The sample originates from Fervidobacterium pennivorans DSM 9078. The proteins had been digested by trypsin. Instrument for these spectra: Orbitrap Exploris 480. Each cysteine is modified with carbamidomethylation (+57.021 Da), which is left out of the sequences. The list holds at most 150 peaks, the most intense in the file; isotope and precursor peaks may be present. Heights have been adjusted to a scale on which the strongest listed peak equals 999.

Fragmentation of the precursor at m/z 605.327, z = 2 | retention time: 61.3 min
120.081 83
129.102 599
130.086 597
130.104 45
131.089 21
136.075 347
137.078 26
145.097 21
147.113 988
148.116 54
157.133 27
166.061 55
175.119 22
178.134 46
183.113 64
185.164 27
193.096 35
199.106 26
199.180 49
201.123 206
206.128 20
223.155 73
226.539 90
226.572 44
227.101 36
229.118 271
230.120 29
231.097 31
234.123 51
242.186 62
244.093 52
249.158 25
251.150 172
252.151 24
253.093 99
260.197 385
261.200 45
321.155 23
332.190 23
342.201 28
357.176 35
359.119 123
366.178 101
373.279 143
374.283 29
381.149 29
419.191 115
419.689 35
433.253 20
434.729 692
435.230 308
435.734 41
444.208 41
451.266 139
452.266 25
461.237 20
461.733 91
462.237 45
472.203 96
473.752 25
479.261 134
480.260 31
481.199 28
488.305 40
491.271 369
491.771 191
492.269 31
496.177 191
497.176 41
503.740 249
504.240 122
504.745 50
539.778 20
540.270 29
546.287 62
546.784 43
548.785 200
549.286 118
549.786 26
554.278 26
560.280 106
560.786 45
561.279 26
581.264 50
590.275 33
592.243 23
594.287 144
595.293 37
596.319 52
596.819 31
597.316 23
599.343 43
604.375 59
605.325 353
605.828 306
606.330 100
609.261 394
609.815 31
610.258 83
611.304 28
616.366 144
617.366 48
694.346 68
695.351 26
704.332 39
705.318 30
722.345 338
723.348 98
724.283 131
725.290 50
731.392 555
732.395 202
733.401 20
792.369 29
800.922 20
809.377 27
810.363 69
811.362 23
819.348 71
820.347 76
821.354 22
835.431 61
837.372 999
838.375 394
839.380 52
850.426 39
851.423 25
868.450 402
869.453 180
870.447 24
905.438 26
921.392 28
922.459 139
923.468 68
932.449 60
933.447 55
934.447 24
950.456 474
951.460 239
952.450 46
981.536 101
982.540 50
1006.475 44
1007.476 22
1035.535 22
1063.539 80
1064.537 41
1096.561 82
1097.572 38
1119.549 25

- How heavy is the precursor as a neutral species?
  Neutral mass: 1208.639 Da; formula: (m/z − 1.00728) × 2.

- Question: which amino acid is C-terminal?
  Residue: lysine (K).

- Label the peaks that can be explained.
  837.372 [b_7], 147.113 [y_1], 434.729 [y_7²⁺], 129.102 [y_1-H2O], 130.086 [y_1-NH3], 731.392 [y_6], 950.456 [b_8], 868.450 [y_7], 838.375 [b_7 isotope], 260.197 [y_2], 491.271 [y_8²⁺], 605.325 [parent²⁺], 722.345 [b_6], 435.230 [y_7²⁺ isotope], 605.828 [parent²⁺ isotope], 229.118 [b_2], 951.460 [b_8 isotope], 201.123 [a_2], 732.395 [y_6 isotope], 548.785 [y_9²⁺], 496.177 [internal HDQD], 491.771 [y_8²⁺ isotope], 869.453 [y_7 isotope], 251.150 [internal LH], 594.287 [b_5], 616.366 [y_5], 373.279 [y_3], 451.266 [a_4], 922.459 [a_8], 479.261 [b_4], 359.119 [internal DQD], 549.286 [y_9²⁺ isotope], 419.191 [b_7²⁺], 981.536 [y_8], 366.178 [internal DLH], 606.330 [parent²⁺ 2nd isotope], 253.093 [internal HD], 723.348 [b_6 isotope], 472.203 [internal DQDI], 1096.561 [y_9], 1063.539 [b_9], 820.347 [b_7-NH3], 223.155 [internal LH-CO], 923.468 [a_8 isotope], 694.346 [a_6], 242.186 [y_2-H2O], 932.449 [b_8-H2O], 933.447 [b_8-H2O isotope], 148.116 [y_1 isotope], 244.093 [internal DQ], 596.319 [parent-H2O²⁺], 839.380 [b_7 2nd isotope], 982.540 [y_8 isotope], 617.366 [y_5 isotope], 261.200 [y_2 isotope], 130.104 [y_1-H2O isotope], 599.343 [y_5-NH3], 497.176 [internal HDQD isotope], 435.734 [y_7²⁺ 2nd isotope], 1064.537 [b_9 isotope], 488.305 [y_4], 704.332 [b_6-H2O], 1097.572 [y_9 isotope], 595.293 [b_5 isotope], 419.689 [b_7²⁺ isotope], 357.176 [internal QDI], 492.269 [y_8²⁺ 2nd isotope], 596.819 [parent-H2O²⁺ isotope], 480.260 [b_4 isotope], 705.318 [b_6-NH3], 230.120 [b_2 isotope], 540.270 [y_9-NH3²⁺], 374.283 [y_3 isotope], 381.149 [internal HDQ], 342.201 [b_3], 809.377 [a_7], 695.351 [a_6 isotope], 549.786 [y_9²⁺ 2nd isotope], 452.266 [a_4 isotope], 934.447 [b_8-H2O 2nd isotope], 252.151 [internal LH isotope], 597.316 [parent-H2O²⁺ 2nd isotope], 821.354 [b_7-NH3 isotope], 131.089 [y_1-NH3 isotope], 733.401 [y_6 2nd isotope], 539.778 [y_9-H2O²⁺]

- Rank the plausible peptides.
  1. LDLHDQDIIK	99%

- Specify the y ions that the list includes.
  y1, y2, y3, y4, y5, y6, y7, y8 and y9.

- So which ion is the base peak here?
  You are looking at b_7 at m/z 837.372, which corresponds to the first 7 residues (LDLHDQD), charge 1+.

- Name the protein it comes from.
  S-layer protein (Ferpe_1923, H9UEM9), residues 106 to 115.

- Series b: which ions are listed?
  b2, b3, b4, b5, b6, b7, b8 and b9.